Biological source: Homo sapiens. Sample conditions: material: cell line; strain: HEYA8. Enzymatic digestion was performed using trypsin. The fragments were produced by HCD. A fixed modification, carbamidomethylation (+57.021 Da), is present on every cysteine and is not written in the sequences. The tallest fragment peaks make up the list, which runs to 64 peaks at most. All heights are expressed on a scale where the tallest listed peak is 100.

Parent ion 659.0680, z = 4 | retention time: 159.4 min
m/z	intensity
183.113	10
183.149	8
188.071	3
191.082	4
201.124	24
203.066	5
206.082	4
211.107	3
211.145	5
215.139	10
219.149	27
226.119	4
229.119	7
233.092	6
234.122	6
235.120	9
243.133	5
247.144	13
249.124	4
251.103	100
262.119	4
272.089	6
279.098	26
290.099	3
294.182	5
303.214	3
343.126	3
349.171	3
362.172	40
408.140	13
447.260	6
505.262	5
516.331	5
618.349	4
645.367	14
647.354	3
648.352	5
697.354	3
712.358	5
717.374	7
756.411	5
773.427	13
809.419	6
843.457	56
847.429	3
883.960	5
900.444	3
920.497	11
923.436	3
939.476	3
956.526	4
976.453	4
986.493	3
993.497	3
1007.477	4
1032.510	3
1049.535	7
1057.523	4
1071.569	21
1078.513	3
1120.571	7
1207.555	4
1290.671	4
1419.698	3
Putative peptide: DYEVSDSAPHLEGLAEFQENVRK
Confidence in the match: confident, 99%
Chemical formula: C114H173N31O41
Precursor error: +0.9 ppm
Share of listed intensity explained: 38%
Backbone bonds with an ion: 11 of 22
Protein's organism: Homo sapiens
Neutral mass: 2632.243 Da
Order not fixed by the main ion series: D1-Y2, V4-A8, P9-E12, G13-L14, N20-V21, R22-K23
Peak labels:
183.113	10	?
183.149	8	?
188.071	3	?
191.082	4	?
201.124	24	?
203.066	5	?
206.082	4	?
211.107	3	?
211.145	5	?
215.139	10	?
219.149	27	?
226.119	4	?
229.119	7	?
233.092	6	?
234.122	6	?
235.120	9	?
243.133	5	?
247.144	13	?
249.124	4	?
251.103	100	a2
262.119	4	?
272.089	6	internal SDS-H2O
279.098	26	b2
290.099	3	internal SDS
294.182	5	?
303.214	3	y2
343.126	3	?
349.171	3	?
362.172	40	?
408.140	13	b3
447.260	6	?
505.262	5	?
516.331	5	y4
618.349	4	?
645.367	14	y5
647.354	3	internal PHLEGL
648.352	5	?
697.354	3	?
712.358	5	?
717.374	7	?
756.411	5	y6-NH3
773.427	13	y6
809.419	6	?
843.457	56	?
847.429	3	?
883.960	5	y15++
900.444	3	?
920.497	11	y7
923.436	3	?
939.476	3	?
956.526	4	?
976.453	4	?
986.493	3	?
993.497	3	?
1007.477	4	?
1032.510	3	y8-NH3
1049.535	7	y8
1057.523	4	?
1071.569	21	?
1078.513	3	?
1120.571	7	y9
1207.555	4	?
1290.671	4	y11
1419.698	3	?